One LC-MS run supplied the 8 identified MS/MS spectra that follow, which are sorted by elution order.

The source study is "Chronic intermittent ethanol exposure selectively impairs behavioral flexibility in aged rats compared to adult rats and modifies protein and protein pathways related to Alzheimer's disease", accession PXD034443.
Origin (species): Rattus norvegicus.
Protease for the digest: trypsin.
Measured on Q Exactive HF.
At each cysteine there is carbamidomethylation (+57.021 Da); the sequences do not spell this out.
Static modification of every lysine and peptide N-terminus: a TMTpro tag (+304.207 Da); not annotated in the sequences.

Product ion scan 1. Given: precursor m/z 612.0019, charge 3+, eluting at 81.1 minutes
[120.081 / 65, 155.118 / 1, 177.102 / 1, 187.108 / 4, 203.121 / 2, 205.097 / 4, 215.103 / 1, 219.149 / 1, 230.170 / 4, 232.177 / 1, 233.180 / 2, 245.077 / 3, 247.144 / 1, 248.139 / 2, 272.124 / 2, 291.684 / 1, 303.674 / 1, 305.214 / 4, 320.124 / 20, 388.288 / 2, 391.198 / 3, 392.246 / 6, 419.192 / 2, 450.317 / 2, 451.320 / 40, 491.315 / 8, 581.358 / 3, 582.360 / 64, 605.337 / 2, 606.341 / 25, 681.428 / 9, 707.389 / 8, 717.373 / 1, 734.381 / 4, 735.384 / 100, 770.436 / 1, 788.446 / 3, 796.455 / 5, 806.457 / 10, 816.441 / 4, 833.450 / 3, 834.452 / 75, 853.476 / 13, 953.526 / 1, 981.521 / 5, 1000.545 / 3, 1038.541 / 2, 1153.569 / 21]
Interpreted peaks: 451.320 (y1), 582.360 (y2), 291.684 (y2 2+), 681.428 (y3), 796.455 (y4), 853.476 (y5), 1000.545 (y6), 392.246 (b1), 491.315 (b2), 606.341 (b3), 735.384 (b4), 834.452 (b5), 981.521 (b6), 1038.541 (b7), 1153.569 (b8), 717.373 (b4-H2O), 816.441 (b5-H2O), 707.389 (a4), 806.457 (a5), 953.526 (a6), 177.102 (internal FG-CO), 187.108 (internal VD-CO), 205.097 (internal FG), 215.103 (internal VD), 219.149 (internal VF-CO), 245.077 (internal DE), 247.144 (internal VF), 272.124 (internal GDV), 320.124 (internal FGD), 419.192 (internal VFGD), 120.081 (Imm-F), 305.214 (whole tag)
Possible identities:
1. SVDEVFGDVMK (99%)
Monoisotopic mass: 1832.9839 Da
Precursor neutral mass: 1832.984 Da

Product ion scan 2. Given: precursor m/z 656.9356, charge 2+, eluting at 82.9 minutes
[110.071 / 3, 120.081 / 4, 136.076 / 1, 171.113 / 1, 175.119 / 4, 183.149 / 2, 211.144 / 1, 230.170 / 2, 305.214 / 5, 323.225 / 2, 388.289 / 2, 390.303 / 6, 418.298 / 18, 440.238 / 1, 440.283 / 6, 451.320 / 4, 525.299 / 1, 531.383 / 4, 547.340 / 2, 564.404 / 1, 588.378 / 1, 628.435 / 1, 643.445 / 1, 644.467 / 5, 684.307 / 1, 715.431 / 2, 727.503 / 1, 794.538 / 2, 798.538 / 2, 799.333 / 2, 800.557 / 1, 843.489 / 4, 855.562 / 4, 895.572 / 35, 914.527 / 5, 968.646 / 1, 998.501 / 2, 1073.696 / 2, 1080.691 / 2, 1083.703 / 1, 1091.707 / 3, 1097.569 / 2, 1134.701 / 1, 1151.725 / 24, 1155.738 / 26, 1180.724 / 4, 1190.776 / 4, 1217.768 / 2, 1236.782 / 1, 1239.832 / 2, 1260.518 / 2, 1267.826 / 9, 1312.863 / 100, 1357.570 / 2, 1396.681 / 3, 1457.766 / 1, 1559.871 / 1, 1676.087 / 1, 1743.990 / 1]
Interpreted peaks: 175.119 (y1), 895.572 (y9), 418.298 (b1), 628.435 (b3), 727.503 (b4), 798.538 (b5), 855.562 (b6), 968.646 (b7), 390.303 (a1), 1312.863 (parent), 305.214 (whole tag)
Possible identities:
1. IPIVAGIVAR (99%)
Monoisotopic mass: 1311.8563 Da
Precursor neutral mass: 1311.857 Da

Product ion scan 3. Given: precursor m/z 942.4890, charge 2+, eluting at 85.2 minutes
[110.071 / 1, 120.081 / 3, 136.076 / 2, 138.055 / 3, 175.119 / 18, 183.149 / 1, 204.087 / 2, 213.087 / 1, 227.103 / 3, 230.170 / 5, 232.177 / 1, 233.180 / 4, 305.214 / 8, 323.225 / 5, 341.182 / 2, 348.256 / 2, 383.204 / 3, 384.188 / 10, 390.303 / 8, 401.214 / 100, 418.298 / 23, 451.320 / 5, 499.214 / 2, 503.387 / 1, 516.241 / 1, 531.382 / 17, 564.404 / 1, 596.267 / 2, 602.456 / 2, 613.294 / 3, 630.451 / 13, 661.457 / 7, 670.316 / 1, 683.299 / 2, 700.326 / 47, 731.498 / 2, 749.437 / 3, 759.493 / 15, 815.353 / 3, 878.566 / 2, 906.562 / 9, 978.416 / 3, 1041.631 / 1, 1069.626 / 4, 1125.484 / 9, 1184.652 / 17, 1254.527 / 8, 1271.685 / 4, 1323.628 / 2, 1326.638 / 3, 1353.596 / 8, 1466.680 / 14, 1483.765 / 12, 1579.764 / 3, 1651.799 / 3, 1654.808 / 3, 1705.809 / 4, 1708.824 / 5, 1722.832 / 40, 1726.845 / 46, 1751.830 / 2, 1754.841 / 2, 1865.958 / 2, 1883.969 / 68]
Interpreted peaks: 175.119 (y1), 401.214 (y3), 516.241 (y4), 613.294 (y5), 700.326 (y6), 815.353 (y7), 978.416 (y8), 1125.484 (y9), 1254.527 (y10), 1353.596 (y11), 1466.680 (y12), 418.298 (b1), 531.382 (b2), 630.451 (b3), 759.493 (b4), 906.562 (b5), 1069.626 (b6), 1184.652 (b7), 1271.685 (b8), 1483.765 (b10), 383.204 (y3-H2O), 384.188 (y3-NH3), 499.214 (y4-NH3), 596.267 (y5-NH3), 683.299 (y6-NH3), 390.303 (a1), 503.387 (a2), 602.456 (a3), 731.498 (a4), 878.566 (a5), 1041.631 (a6), 1883.969 (parent), 213.087 (internal PD), 227.103 (internal PE), 120.081 (Imm-F), 136.076 (Imm-Y), 305.214 (whole tag)
Possible identities:
1. LLVEFYDSPDPER (99%)
Monoisotopic mass: 1882.9637 Da
Precursor neutral mass: 1882.963 Da

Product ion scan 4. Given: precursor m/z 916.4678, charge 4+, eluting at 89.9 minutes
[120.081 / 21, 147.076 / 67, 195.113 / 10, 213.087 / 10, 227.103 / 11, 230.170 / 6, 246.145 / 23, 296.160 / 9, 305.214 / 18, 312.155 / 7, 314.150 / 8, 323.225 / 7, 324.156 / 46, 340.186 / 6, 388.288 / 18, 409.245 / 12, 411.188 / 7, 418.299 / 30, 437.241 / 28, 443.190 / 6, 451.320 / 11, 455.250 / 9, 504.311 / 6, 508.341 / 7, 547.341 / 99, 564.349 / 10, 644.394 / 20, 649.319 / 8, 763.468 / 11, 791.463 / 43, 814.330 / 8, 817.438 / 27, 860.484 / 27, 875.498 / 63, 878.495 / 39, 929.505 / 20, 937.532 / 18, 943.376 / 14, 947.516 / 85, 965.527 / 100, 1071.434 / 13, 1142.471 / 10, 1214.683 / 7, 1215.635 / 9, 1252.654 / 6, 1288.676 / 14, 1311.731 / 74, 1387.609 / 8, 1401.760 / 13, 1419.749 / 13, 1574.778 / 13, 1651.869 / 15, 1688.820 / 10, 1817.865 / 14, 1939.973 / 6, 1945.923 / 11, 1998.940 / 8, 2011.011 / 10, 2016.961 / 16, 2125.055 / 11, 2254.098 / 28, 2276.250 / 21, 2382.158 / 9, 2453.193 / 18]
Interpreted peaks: 147.076 (y1), 246.145 (y2), 1387.609 (y14), 418.299 (b1), 547.341 (b2), 644.394 (b3), 791.463 (b4), 878.495 (b5), 965.527 (b6), 1288.676 (b9), 1401.760 (b10), 2276.250 (b15), 860.484 (b5-H2O), 947.516 (b6-H2O), 763.468 (a4), 937.532 (a6), 195.113 (internal PP), 213.087 (internal PD), 227.103 (internal EP), 312.155 (internal PDV), 324.156 (internal PPE), 340.186 (internal PEL), 411.188 (internal SPPE), 437.241 (internal PPEL), 443.190 (internal ANEQ), 564.349 (internal MK), 649.319 (internal PPELPD), 875.498 (internal PDVMK), 120.081 (Imm-F), 305.214 (whole tag)
Possible identities:
1. IEPFSSPPELPDVMKPQDSGGSANEQAVQ (90%)
Monoisotopic mass: 3661.8431 Da
Precursor neutral mass: 3661.842 Da

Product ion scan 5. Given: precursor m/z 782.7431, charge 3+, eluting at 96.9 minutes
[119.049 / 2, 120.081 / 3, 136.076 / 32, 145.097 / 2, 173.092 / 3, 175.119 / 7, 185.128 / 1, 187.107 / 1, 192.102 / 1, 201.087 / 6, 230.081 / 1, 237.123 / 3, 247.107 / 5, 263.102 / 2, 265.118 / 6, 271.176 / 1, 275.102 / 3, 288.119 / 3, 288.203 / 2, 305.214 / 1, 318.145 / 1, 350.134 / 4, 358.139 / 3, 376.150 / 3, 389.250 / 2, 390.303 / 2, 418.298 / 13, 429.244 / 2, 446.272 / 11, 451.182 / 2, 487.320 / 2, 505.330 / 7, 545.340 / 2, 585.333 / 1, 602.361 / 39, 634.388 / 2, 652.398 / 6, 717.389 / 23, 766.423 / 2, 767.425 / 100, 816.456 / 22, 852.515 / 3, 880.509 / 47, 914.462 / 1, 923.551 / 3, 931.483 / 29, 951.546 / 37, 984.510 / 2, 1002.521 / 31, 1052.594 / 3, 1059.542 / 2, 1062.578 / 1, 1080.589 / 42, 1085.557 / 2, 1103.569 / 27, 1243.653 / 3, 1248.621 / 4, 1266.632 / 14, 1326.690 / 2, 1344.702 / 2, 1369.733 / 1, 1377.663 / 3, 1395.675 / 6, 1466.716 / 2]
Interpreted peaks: 175.119 (y1), 288.203 (y2), 389.250 (y3), 446.272 (y4), 545.340 (y5), 602.361 (y6), 717.389 (y7), 816.456 (y8), 931.483 (y9), 1002.521 (y10), 1103.569 (y11), 1266.632 (y12), 1395.675 (y13), 1466.716 (y14), 418.298 (b1), 505.330 (b2), 652.398 (b3), 767.425 (b4), 880.509 (b5), 951.546 (b6), 1080.589 (b7), 1243.653 (b8), 1344.702 (b9), 271.176 (y2-NH3), 429.244 (y4-NH3), 585.333 (y6-NH3), 914.462 (y9-NH3), 984.510 (y10-H2O), 1085.557 (y11-H2O), 1248.621 (y12-H2O), 1377.663 (y13-H2O), 487.320 (b2-H2O), 634.388 (b3-H2O), 1062.578 (b7-H2O), 1326.690 (b9-H2O), 390.303 (a1), 852.515 (a5), 923.551 (a6), 1052.594 (a7), 145.097 (internal TA-CO), 173.092 (internal TA), 185.128 (internal LA), 201.087 (internal AE), 237.123 (internal YT-CO), 247.107 (internal YT-H2O), 263.102 (internal FD), 265.118 (internal YT), 288.119 (internal TAD), 350.134 (internal SFD), 451.182 (internal YTAD), 120.081 (Imm-F), 136.076 (Imm-Y), 305.214 (whole tag)
Possible identities:
1. ISFDLAEYTADVDGVGTLR (99%)
Monoisotopic mass: 2345.2075 Da
Precursor neutral mass: 2345.207 Da

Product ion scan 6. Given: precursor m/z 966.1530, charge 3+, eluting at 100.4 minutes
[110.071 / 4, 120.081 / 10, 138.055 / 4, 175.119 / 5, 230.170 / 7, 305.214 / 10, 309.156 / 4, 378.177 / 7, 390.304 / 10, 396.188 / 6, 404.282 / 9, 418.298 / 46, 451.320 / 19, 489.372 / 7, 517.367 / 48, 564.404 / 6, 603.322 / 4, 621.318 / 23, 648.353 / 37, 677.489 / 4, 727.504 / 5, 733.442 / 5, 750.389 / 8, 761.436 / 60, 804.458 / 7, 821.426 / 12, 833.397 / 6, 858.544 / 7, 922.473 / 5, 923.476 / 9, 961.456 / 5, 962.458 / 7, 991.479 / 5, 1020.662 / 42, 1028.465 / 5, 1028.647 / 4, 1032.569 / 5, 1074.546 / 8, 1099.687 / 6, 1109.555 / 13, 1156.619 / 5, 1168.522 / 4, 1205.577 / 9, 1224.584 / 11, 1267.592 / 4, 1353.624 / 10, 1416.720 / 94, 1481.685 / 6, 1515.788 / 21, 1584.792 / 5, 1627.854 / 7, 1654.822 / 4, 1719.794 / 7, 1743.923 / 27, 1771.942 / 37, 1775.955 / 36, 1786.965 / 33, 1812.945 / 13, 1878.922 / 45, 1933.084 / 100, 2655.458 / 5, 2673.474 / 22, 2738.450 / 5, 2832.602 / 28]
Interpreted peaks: 175.119 (y1), 603.322 (y5), 750.389 (y6), 821.426 (y7), 922.473 (y8), 418.298 (b1), 648.353 (b3), 761.436 (b4), 1156.619 (b8), 1205.577 (y10-H2O), 962.458 (y16-H2O 2+), 390.304 (a1), 733.442 (a4), 309.156 (internal PPN), 396.188 (internal PPNS), 120.081 (Imm-F), 305.214 (whole tag)
Possible identities:
1. LDDIPPNSLFQEDWTAFQNSVR (90%)
Monoisotopic mass: 2895.4364 Da
Precursor neutral mass: 2895.437 Da

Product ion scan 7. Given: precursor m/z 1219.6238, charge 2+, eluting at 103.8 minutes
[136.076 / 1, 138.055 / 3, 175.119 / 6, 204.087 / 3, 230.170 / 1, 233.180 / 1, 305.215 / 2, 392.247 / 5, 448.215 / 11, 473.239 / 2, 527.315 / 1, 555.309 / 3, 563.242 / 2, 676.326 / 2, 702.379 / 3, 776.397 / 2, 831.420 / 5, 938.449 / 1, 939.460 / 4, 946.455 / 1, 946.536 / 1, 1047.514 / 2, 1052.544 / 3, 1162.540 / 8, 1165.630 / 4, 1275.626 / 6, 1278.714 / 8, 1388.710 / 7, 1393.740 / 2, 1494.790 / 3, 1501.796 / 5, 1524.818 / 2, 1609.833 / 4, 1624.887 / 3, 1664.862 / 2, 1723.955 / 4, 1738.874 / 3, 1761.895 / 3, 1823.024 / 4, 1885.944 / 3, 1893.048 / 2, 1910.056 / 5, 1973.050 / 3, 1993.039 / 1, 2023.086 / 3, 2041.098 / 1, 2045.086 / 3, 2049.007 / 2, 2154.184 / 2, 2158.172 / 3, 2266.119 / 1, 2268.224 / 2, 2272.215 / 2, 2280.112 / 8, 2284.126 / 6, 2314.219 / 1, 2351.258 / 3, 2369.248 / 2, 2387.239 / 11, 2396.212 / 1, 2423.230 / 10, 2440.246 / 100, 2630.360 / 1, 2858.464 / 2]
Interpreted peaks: 175.119 (y1), 448.215 (y4), 563.242 (y5), 676.326 (y6), 938.449 (y8), 392.247 (b1), 555.309 (b2), 702.379 (b3), 831.420 (b4), 527.315 (a2), 136.076 (Imm-Y), 305.215 (whole tag)
Possible identities:
1. SYFENTDILIYVIDSADR (90%)
Monoisotopic mass: 2437.2338 Da
Precursor neutral mass: 2437.233 Da

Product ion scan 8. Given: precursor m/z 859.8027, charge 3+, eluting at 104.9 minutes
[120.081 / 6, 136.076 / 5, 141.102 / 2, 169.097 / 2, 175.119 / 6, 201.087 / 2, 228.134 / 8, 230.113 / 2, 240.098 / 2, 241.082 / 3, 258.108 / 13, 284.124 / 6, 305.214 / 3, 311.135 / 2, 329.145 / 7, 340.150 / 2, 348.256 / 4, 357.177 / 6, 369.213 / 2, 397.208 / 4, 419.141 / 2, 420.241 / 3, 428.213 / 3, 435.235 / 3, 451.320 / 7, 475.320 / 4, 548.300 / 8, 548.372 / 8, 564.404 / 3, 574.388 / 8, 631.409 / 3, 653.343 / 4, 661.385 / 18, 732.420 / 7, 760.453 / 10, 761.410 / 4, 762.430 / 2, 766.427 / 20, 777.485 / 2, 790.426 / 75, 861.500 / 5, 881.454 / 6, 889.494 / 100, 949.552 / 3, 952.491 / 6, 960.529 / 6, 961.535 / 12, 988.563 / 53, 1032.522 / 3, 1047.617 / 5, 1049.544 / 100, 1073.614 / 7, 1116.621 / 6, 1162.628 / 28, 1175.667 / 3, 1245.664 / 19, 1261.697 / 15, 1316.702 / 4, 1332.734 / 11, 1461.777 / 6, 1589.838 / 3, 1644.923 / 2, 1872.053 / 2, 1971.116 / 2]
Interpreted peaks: 175.119 (y1), 653.343 (y5), 766.427 (y6), 881.454 (y7), 952.491 (y8), 1049.544 (y9), 1162.628 (y10), 1261.697 (y11), 1332.734 (y12), 1461.777 (y13), 1589.838 (y14), 420.241 (b1), 548.300 (b2), 661.385 (b3), 790.426 (b4), 889.494 (b5), 988.563 (b6), 1116.621 (b7), 1245.664 (b8), 1316.702 (b9), 1032.522 (y9-NH3), 762.430 (a4), 861.500 (a5), 141.102 (internal PA-CO), 169.097 (internal PA), 201.087 (internal EA), 228.134 (internal VQ), 230.113 (internal QE-CO), 240.098 (internal QE-H2O), 258.108 (internal QE), 284.124 (internal PAD), 311.135 (internal QEA-H2O), 329.145 (internal QEA), 357.177 (internal VQE), 397.208 (internal LPAD), 428.213 (internal VQEA), 120.081 (Imm-F), 305.214 (whole tag)
Possible identities:
1. DQLEVVQEAVLPADIMFSLR (99%)
Monoisotopic mass: 2576.3845 Da
Precursor neutral mass: 2576.386 Da